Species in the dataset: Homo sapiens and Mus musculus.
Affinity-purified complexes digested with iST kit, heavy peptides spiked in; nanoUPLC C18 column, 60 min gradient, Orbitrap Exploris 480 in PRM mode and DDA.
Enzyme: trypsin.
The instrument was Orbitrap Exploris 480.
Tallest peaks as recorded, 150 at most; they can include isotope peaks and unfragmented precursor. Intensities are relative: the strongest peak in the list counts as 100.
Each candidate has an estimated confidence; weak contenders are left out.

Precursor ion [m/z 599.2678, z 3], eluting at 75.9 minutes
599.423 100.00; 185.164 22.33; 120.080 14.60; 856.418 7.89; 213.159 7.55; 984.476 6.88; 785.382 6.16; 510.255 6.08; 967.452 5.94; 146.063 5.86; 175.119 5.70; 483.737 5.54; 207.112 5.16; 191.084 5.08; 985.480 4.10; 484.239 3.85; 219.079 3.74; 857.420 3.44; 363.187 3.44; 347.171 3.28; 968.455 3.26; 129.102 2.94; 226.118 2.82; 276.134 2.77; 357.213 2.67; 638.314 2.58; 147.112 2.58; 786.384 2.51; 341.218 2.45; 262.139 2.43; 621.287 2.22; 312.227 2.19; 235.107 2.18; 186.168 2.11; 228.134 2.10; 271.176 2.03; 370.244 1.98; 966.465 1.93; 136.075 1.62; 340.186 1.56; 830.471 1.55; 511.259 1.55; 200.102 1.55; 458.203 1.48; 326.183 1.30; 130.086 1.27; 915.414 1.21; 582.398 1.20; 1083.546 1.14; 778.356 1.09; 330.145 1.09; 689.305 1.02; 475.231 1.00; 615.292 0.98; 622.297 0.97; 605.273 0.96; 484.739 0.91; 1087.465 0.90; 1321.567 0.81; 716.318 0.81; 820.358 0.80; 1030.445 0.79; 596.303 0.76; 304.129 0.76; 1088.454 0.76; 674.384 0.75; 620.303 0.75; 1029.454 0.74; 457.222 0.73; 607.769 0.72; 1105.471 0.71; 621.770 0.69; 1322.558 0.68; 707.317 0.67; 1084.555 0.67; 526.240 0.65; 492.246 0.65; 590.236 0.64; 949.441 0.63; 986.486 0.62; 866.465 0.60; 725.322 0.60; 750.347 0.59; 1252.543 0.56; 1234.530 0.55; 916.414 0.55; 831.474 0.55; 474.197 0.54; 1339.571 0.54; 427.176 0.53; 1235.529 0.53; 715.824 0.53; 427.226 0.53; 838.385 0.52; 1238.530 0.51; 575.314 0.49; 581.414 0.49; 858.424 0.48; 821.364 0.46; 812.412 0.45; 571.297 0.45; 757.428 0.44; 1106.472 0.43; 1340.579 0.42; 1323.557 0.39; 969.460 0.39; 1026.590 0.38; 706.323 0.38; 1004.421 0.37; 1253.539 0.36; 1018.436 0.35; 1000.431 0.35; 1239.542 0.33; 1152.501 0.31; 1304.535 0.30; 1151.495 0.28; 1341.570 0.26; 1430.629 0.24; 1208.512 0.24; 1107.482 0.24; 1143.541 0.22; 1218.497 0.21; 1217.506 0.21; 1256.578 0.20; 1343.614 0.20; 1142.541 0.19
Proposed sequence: MSFSSNLNHYGMTHVA (98%)
PTMs: none
Chemical formula: C77H114N22O24S2
Calculated mass: 1794.7818 Da
Precursor mass error: -0.1 ppm
Explained intensity: 11%
Cleavages seen: 12 of 15
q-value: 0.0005
Source protein: Acetyl-CoA carboxylase 1 (ACACA, Q13085)
Protein positions: 1200-1215
Species: Homo sapiens
Peptide ends: one end was not made by the enzyme
Order not fixed by the main ion series: M1-S2, H14-A16
Fragment ions: 326.18 (y3), 427.23 (y4), 615.29 (y6), 778.36 (y7), 915.41 (y8), 458.20 (y8^2), 1029.45 (y9), 1142.54 (y10), 1256.58 (y11), 1343.61 (y12), 1430.63 (y13), 715.82 (y13^2), 219.08 (b2), 1018.44 (b9), 1238.53 (b11), 707.32 (y13-NH3^2), 1000.43 (b9-H2O), 191.08 (a2), 120.08 (imm F), 136.08 (imm Y), 916.41 (y8 isotope), 1143.54 (y10 isotope), 1239.54 (b11 isotope)